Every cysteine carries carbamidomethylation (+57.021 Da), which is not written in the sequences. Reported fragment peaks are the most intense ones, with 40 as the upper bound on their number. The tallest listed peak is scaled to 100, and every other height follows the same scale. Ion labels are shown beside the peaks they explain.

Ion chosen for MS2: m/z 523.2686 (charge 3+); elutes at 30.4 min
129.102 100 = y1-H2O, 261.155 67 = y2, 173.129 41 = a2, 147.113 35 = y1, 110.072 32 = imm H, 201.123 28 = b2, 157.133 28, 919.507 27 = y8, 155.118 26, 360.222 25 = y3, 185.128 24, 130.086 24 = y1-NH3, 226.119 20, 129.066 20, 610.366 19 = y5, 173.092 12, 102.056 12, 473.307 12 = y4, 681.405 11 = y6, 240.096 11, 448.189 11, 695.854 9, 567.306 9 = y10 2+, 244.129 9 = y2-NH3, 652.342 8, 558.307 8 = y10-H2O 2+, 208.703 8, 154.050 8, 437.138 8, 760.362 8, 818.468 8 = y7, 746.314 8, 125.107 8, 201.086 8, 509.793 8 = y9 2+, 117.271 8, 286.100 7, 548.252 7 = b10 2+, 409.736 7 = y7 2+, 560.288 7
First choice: LSSM(ox)DVTHAHLVNK (99%)
Error: +1.0 ppm
Bonds covered: 11 of 13
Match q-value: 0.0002
From protein: Glycine N-acyltransferase (GLYAT, Q6IB77)
Protein positions: 170-183
Taxon: Homo sapiens

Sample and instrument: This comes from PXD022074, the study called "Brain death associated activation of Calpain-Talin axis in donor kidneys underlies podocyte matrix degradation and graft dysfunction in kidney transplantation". organism=Homo sapiens. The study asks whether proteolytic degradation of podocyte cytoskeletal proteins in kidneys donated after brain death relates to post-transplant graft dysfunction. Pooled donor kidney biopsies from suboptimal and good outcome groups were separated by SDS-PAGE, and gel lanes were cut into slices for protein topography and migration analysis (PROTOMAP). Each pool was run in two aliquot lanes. Conditions of this sample: run type: fraction series; material: kidney cortex biopsy, pooled; fraction: gel slice 17. Proteins were cut into peptides with trypsin. Acquired on Q Exactive HF.